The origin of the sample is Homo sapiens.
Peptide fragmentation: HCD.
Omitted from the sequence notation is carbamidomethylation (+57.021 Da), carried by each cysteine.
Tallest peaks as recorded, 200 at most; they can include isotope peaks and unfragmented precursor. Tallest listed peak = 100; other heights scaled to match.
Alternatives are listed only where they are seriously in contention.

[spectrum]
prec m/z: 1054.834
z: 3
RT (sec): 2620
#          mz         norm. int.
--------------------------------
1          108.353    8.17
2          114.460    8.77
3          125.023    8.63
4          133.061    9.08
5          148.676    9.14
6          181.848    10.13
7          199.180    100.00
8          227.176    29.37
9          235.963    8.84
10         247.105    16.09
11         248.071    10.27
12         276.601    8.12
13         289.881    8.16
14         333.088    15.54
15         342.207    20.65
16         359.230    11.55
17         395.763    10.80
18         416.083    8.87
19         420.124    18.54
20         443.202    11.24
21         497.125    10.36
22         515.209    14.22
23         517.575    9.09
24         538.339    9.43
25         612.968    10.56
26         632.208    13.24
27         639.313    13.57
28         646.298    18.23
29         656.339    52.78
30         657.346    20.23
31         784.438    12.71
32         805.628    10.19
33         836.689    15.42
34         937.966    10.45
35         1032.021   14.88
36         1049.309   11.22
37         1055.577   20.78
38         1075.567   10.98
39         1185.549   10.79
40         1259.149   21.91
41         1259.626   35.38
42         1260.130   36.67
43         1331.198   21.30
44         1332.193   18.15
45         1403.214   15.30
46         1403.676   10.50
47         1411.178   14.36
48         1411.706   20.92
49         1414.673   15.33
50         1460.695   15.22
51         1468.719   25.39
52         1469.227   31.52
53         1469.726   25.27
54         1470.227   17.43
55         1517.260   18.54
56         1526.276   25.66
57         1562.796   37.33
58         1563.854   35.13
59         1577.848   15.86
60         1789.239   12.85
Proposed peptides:
1. ILDCGSPDIEVHTYPFGWYQKPIAQNN - probable
PTMs: only the fixed ones
Chemical formula: C144H208N36O43S
Monoisotopic mass: 3161.4917 Da
Source protein: Thyroglobulin (TG, P01266)
Precursor neutral mass: 3161.480 Da
Marked peaks:
- 133.06: y1
- 247.11: y2
- 656.34: y6
- 784.44: y7
- 1075.57: y9
- 1562.80: y13
- 1032.02: y17++
- 1259.15: y21++
- 1411.18: y24++
- 227.18: b2
- 342.21: b3
- 646.30: b6
- 639.31: y6-NH3
- 199.18: a2
- 333.09: DCG internal
- 420.12: DCGS internal
- 657.35: y6 M+1